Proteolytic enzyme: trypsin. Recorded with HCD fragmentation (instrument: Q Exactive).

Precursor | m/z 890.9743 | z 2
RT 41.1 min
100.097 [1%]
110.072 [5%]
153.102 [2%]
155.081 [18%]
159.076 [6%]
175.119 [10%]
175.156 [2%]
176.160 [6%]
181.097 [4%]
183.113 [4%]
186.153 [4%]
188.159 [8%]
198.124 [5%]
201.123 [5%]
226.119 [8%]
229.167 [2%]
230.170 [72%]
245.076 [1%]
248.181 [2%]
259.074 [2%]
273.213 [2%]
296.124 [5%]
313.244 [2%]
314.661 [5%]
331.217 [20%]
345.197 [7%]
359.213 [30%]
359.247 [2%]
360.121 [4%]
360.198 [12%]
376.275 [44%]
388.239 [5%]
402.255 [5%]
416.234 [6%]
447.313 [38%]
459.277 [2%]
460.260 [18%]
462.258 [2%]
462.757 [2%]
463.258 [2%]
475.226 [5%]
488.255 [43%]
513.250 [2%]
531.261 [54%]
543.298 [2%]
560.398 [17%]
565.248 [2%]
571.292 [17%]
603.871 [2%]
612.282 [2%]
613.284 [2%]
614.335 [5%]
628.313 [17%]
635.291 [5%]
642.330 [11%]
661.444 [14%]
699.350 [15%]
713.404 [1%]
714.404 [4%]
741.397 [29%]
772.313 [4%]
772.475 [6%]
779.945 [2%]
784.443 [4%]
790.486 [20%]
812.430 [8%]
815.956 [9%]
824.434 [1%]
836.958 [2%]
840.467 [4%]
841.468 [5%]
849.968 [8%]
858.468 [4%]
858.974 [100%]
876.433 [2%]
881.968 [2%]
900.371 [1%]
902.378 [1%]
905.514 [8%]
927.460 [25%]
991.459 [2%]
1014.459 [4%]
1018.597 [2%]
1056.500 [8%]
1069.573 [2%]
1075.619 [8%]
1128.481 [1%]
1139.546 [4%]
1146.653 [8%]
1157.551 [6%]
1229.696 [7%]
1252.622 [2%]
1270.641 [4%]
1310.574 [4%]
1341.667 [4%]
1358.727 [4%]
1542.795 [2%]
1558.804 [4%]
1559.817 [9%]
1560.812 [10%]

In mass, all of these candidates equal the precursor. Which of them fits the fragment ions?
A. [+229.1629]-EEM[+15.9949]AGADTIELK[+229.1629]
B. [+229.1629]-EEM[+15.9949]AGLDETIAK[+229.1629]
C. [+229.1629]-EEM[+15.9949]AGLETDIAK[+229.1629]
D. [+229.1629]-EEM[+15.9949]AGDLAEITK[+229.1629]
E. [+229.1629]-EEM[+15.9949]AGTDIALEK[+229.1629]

B - [+229.1629]-EEM[+15.9949]AGLDETIAK[+229.1629].

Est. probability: 0.99
Peak assignments:
- prec-CH4SO(2+), 858.974
- tag ion, 230.170
- y1, 376.275
- b2, 488.255
- y2, 447.313
- b1, 359.213
- b7-CH4SO, 927.460
- y5, 790.486
- a1, 331.217
- a2, 460.260
- b3-CH4SO, 571.292
- y3, 560.398
- b5-CH4SO, 699.350
- y4, 661.444
- b4-CH4SO, 642.330
- b8-CH4SO, 1056.500
- b6-CH4SO, 812.430
- y6, 905.514
- y8, 1075.619
- y9, 1146.653
- y10-CH4SO, 1229.696
- y5-H2O, 772.475
- b9-CH4SO, 1157.551
- b3, 635.291
- b11-CH4SO, 1341.667
- y11-CH4SO, 1358.727
- b10-CH4SO, 1270.641
- b7, 991.459
- b6, 876.433
- prec-H2O(2+), 881.968
- y7, 1018.597
- y1-NH3, 359.247